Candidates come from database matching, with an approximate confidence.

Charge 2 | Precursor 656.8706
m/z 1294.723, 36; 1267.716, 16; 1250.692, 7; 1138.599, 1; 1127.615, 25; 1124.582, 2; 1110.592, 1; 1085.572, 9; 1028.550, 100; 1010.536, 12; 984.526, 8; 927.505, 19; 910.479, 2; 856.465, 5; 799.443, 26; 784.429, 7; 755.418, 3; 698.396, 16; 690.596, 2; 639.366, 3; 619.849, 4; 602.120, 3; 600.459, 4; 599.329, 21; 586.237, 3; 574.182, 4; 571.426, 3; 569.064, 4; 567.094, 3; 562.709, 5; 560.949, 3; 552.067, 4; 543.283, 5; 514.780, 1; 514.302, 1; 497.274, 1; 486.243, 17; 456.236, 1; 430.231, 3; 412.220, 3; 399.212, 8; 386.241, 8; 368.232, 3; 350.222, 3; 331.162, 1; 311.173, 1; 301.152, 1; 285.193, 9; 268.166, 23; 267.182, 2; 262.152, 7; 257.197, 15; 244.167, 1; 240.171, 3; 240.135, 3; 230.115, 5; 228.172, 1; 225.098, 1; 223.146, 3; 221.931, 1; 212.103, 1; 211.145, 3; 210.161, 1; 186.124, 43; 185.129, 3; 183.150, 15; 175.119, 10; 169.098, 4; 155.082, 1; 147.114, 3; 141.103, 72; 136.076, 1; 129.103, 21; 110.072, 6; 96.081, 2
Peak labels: {"y1": 175.12, "y2": 262.15, "y3": 399.21, "y4": 486.24, "y5": 599.33, "y6": 698.40, "y7": 799.44, "y8": 927.51, "y9": 1028.55, "y9(2+)": 514.78, "y10": 1127.62, "b2": 285.19, "b3": 386.24, "b4": 514.30, "y8-NH3": 910.48, "y9-H2O": 1010.54, "y10-NH3": 1110.59, "b2-H2O": 267.18, "b2-NH3": 268.17, "b3-H2O": 368.23, "b4-NH3": 497.27, "a2": 257.20, "internal-TQ-H2O": 212.10, "internal-SH": 225.10, "internal-TQ": 230.12, "internal-TQT": 331.16, "internal-VTQT": 430.23, "H immonium": 110.07}
Putative peptide: K(cam)VTQTVLSHSR, 0.45; else (cam)-KVTQTVLSHSR, 0.45
From protein: Biotin carboxylase (SMACR_09567, A0A8S8ZG96)
Location: 958-968
Protein's organism: Sordaria macrospora

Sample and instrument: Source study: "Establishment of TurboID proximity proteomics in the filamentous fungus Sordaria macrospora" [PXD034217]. The origin of the sample is Sordaria macrospora. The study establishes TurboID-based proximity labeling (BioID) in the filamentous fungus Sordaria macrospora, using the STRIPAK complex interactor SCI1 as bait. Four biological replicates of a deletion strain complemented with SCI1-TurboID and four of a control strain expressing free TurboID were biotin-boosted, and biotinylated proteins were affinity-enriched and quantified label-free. Digestion enzyme: trypsin. Instrument for these spectra: Q Exactive HF. Multiply charged fragments may be listed at their singly charged m/z, since the data were charge-deconvoluted.